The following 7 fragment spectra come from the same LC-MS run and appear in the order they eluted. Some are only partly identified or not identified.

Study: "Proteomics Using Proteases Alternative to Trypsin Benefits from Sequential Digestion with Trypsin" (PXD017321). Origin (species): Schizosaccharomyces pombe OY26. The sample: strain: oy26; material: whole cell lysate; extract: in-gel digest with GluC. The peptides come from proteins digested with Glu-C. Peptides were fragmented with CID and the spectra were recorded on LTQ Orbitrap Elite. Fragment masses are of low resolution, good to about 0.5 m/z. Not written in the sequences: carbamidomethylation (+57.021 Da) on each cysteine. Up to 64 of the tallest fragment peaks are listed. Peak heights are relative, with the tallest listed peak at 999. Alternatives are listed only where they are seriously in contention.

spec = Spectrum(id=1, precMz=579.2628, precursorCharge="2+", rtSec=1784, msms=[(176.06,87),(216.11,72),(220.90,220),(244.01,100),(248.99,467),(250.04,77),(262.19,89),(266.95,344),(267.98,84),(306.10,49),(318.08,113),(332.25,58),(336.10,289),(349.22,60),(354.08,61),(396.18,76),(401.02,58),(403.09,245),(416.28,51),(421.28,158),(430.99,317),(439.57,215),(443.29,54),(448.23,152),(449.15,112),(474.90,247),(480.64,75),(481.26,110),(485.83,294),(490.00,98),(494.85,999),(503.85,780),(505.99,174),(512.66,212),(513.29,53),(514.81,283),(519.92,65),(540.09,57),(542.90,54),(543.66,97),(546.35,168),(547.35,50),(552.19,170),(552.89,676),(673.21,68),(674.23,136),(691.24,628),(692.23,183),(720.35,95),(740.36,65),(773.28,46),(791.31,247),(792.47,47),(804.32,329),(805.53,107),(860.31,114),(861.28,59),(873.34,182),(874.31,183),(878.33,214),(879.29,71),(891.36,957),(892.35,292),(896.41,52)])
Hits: none found

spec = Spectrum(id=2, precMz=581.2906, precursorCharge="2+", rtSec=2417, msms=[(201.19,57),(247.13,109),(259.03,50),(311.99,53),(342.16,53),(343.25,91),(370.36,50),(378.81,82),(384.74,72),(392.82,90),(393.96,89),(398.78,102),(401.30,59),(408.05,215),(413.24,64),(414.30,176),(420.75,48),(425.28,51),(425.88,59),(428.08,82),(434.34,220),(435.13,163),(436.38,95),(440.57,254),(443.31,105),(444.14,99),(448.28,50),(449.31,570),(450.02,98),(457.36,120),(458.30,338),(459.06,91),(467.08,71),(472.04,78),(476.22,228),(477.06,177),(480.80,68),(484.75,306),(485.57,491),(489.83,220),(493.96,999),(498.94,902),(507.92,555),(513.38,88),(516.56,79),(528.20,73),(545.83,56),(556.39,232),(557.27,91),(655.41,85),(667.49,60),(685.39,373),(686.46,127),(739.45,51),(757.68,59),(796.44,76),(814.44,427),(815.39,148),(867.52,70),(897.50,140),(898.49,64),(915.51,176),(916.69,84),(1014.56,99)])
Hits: {"[Acetyl]-SKRAAEETVE": "near certain, 98%"}
Molecular formula: C47H80N14O20; Theoretical neutral mass: 1160.5673 Da; Error: -0.6 ppm; Explained intensity: 32%; From protein: Ribosome assembly protein rrb1 (rrb1, Q9P783)
What each peak is:
247.13 y2+
343.25 b6++
414.30 b3+
457.36 a4+
458.30 b8++
507.92 b9++ or y9-H2O++
556.39 b5+
557.27 b5+ iso1
667.49 b6-H2O+
685.39 b6+
686.46 b6+ iso1
796.44 b7-H2O+
814.44 b7+
815.39 b7+ iso1
897.50 b8-H2O+
915.51 b8+
916.69 b8+ iso1
1014.56 b9+

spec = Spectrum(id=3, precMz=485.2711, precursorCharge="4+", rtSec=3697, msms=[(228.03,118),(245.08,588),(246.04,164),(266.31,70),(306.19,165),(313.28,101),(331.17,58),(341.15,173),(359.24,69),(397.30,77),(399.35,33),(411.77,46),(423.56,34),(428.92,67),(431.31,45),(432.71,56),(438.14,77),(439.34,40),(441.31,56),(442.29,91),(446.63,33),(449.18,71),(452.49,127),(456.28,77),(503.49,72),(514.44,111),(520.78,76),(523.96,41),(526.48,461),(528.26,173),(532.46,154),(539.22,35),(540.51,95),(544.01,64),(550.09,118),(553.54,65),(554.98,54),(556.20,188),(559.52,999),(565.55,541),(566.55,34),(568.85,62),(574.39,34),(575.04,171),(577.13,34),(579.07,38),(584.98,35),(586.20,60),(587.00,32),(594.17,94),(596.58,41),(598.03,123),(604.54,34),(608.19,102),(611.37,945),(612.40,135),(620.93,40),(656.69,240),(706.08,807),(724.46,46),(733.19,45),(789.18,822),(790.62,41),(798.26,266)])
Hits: unidentified

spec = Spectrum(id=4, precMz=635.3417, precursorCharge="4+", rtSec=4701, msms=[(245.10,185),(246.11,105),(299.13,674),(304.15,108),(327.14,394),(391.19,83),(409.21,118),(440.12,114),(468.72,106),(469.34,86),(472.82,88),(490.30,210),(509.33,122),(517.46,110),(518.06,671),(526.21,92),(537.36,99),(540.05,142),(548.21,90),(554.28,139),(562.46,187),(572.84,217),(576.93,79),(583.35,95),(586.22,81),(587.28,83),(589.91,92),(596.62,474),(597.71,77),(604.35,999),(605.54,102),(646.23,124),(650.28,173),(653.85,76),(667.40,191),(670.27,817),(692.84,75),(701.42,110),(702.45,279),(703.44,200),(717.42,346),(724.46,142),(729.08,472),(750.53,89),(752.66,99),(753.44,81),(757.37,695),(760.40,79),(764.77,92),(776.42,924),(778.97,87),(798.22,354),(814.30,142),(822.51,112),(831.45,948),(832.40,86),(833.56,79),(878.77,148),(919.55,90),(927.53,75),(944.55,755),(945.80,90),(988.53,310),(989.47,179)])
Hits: {"YYAKRMGLPTKQLVIATNENDI": "likely, 80%", "KSGLSVEDGDPDPKKQLVRDILE": "long shot, 5%"}
The evidence is split between these peptides.
What each peak is (best match):
299.13 a2+
327.14 b2+
490.30 y4+
509.33 b4-NH3+
518.06 b13+++
587.28 y5-NH3+
604.35 y5+
605.54 y5+ iso1
776.42 y7+
988.53 y9+
989.47 y9+ iso1

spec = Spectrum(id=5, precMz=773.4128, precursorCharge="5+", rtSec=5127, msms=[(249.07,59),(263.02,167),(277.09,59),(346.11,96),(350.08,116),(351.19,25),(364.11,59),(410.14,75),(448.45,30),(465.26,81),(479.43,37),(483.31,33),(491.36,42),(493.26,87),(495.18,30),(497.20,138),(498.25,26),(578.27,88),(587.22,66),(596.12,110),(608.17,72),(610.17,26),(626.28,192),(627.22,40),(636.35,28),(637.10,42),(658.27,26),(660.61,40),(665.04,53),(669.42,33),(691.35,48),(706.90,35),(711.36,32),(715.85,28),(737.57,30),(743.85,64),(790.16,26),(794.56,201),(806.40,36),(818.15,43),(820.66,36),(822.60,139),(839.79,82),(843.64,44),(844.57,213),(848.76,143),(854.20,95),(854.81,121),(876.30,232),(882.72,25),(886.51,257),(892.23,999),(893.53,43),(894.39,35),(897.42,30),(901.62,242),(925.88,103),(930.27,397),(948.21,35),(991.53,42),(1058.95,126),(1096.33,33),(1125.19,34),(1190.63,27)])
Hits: {"KAVYLNPLARASKSKAGTWTFPATLPAESDISKTNE": "very likely, 90%"}
Molecular formula: C173H276N46O54; Theoretical neutral mass: 3862.0265 Da; Error: +0.3 ppm; Explained intensity: 32%; From protein: Fatty acid synthase subunit alpha (fas2, Q10289)
What each peak is:
346.11 y3-NH3+ or y6++
491.36 y4+
578.27 y5+
596.12 y11++
691.35 y6+
806.40 y7+
854.20 b24+++
876.30 y8-NH3+
892.23 b25+++
893.53 y8+
1058.95 y30+++
1190.63 y11+

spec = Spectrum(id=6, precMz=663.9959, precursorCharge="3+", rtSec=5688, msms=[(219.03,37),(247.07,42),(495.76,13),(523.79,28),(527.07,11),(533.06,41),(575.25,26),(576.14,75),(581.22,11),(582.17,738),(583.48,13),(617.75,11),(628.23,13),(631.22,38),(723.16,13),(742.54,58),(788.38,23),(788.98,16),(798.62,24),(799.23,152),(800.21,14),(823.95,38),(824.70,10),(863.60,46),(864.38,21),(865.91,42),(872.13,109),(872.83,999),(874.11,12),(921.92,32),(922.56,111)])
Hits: {"VFPAMVNDKQLHSFDLE": "very likely, 90%"}
Molecular formula: C90H136N22O27S; Theoretical neutral mass: 1988.9666 Da; Error: -0.4 ppm; Explained intensity: 76%; From protein: Mannose-1-phosphate guanyltransferase (mpg1, O74484)
What each peak is:
219.03 a2+
247.07 b2+
582.17 y15+++
631.22 y16+++
788.38 y13++
799.23 b14-H2O++
823.95 y14++
863.60 y15-H2O++
872.83 y15++
921.92 b16++

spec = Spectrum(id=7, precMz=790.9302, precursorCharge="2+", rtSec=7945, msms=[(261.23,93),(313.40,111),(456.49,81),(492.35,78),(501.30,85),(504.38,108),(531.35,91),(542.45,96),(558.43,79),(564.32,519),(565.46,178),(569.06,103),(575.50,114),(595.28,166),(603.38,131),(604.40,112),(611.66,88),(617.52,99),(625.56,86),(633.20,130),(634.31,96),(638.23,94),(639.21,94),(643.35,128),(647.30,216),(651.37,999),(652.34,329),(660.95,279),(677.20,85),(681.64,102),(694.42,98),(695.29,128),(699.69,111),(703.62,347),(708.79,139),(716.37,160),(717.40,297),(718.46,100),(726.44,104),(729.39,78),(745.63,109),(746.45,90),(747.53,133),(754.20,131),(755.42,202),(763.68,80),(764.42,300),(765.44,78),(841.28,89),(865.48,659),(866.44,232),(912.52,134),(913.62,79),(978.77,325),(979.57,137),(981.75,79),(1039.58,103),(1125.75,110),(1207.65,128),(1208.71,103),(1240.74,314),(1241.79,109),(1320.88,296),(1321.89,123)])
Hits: no peptide assigned